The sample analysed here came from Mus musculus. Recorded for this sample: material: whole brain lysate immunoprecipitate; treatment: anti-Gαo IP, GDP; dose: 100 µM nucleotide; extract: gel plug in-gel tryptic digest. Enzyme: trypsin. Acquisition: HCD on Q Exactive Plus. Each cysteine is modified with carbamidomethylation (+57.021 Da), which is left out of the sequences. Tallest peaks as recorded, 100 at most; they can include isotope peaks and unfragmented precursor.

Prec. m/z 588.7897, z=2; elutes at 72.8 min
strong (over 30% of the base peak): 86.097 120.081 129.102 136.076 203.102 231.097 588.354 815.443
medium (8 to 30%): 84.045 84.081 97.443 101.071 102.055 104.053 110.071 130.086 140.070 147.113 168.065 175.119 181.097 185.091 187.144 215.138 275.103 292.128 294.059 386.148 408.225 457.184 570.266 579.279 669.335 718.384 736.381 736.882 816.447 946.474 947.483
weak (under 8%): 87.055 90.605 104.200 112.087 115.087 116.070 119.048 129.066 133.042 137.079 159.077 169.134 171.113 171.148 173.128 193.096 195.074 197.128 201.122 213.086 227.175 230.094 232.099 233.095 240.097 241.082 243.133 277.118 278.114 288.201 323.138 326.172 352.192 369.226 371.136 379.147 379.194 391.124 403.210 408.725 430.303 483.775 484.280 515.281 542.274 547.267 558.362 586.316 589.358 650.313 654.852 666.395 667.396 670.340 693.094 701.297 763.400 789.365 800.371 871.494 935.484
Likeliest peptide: TEMPCQALVK (very strong, 99%)
Precursor error: -2.6 ppm
Explained intensity: 51%
Cleavages seen: 6 of 9
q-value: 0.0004
Source protein: Cytoskeleton-associated protein 5 (Ckap5, A2AGT5)
Protein's organism: Mus musculus
Precursor neutral mass: 1175.565 Da
Annotated peaks: y1 (147.113), y4 (430.303), y5 (558.362), y6 (718.384), y7 (815.443), y7²⁺ (408.225), y8 (946.474), b2 (231.097), y1-H2O (129.102), y1-NH3 (130.086), b2-H2O (213.086), a2 (203.102), int PCQ (386.148), int PCQA (457.184), int PCQAL (570.266), int PCQALV (669.335), imm(E-H2O) (84.045), imm(K-NH3) (84.081), imm(L/I) (86.097), imm(Q) (101.071), imm(E) (102.055), imm(M) (104.053), imm(C(cam)) (133.042), b2 iso1 (232.099), y7²⁺ iso1 (408.725), int PCQALV iso1 (670.340), y7 iso1 (816.447), y8 iso1 (947.483)